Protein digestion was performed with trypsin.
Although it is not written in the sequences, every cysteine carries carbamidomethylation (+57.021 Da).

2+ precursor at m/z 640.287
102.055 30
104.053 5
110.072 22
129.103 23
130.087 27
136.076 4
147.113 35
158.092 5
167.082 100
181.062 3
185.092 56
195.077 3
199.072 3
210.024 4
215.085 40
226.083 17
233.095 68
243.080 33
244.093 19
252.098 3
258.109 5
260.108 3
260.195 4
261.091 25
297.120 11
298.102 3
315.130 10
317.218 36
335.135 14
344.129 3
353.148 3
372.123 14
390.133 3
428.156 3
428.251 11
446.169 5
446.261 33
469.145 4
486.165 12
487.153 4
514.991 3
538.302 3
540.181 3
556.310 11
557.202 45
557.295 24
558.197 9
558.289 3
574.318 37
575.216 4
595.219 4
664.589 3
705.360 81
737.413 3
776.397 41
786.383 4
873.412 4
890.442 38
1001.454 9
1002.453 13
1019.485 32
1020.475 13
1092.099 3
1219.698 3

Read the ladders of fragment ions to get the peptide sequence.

The neutral mass calculated from the precursor m/z 640.287 and charge 2+ is 1278.559 Da.

We read the y series from the C-terminus, starting from water plus a proton (19.018):
y1 147.113: +128.095 = K
y2 260.195: +113.082 = L/I
y3 317.218: +57.023 = G
y4 446.261: +129.043 = E
y5 574.318: +128.057 = Q
y6 705.360: +131.042 = M
y7 776.397: +71.037 = A
y8 890.442: +114.045 = N
y9 1019.485: +129.043 = E
Last y -> MH+ (whole peptide): 260.08 = a gap that fits E + M (order open)

Starting from a proton (1.007), the b series reads from the N-terminus:
b2 261.091: +260.084 = a gap that fits E + M (order open)
b3 390.133: +129.042 = E
b5 575.216: +185.083 = a gap that fits A + N, or G + Q (order open)

Together the steps give <gap 260.084>ENAMQEGLK, with each open stretch written as its mass. Read L as L or I.

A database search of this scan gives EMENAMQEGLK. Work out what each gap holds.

EM accounts for the 260.084 gap (calc. 260.083).
Calculated mass 1278.558 Da; observed 1278.559 Da.

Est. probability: 99%
Assigned peaks: 705.360 [y6+]; 233.095 [a2+]; 557.202 [b5-H2O+]; 776.397 [y7+]; 890.442 [y8+]; 574.318 [y5+]; 317.218 [y3+]; 147.113 [y1+]; 243.080 [b2-H2O+]; 446.261 [y4+]; 1019.485 [y9+]; 102.055 [a1+]; 130.087 [y1-NH3+]; 261.091 [b2+]; 557.295 [y5-NH3+]; 129.103 [y1-H2O+]; 244.093 [int(EN)]; 226.083 [int(EN-H2O)]; 372.123 [b3-H2O+]; 1002.453 [y9-NH3+]; 486.165 [b4-H2O+]; 428.251 [y4-H2O+]; 556.310 [y5-H2O+]; 297.120 [int(ENA-H2O)]; 315.130 [int(ENA)]; 104.053 [Imm-M]; 446.169 [int(MENA)]; 258.109 [int(QE)]; 873.412 [y8-NH3+]; 575.216 [b5+]; 260.195 [y2+]; 487.153 [b4-NH3+]; 260.108 [int(MQ)]; 390.133 [b3+]